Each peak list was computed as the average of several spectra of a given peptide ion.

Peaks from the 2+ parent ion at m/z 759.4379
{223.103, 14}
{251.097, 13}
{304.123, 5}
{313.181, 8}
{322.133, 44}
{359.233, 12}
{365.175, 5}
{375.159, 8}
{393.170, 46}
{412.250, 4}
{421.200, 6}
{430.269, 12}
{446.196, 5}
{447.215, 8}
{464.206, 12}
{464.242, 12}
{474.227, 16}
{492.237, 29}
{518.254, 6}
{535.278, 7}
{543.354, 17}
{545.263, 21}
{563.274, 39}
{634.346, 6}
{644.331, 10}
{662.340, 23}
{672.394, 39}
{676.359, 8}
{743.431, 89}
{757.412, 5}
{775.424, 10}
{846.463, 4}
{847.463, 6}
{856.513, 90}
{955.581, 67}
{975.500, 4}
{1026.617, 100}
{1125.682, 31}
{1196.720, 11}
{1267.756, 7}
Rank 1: SYAAVAVLAEIAALR, probability 0.99
Formula: C69H116N18O20
Share of listed intensity explained: 94%
Cleavages seen: 11 of 14
Fragment matches:
mz,ion
223.103,a2+
251.097,b2+
304.123,b3-H2O+
313.181,internal AAVA
322.133,b3+
359.233,y3+
365.175,a4+
375.159,b4-H2O+
393.170,b4+
430.269,y4+
464.242,a5+
474.227,b5-H2O+
492.237,b5+
535.278,a6+
543.354,y5+
545.263,b6-H2O+
563.274,b6+
634.346,a7+
644.331,b7-H2O+
662.340,b7+
672.394,y6+
743.431,y7+
757.412,b8-H2O+
775.424,b8+
846.463,b9+
856.513,y8+
955.581,y9+
975.500,b10+
1026.617,y10+
1125.682,y11+
1196.720,y12+
1267.756,y13+

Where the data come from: The origin of the sample is Zea mays. Note that fragmentation was by CID.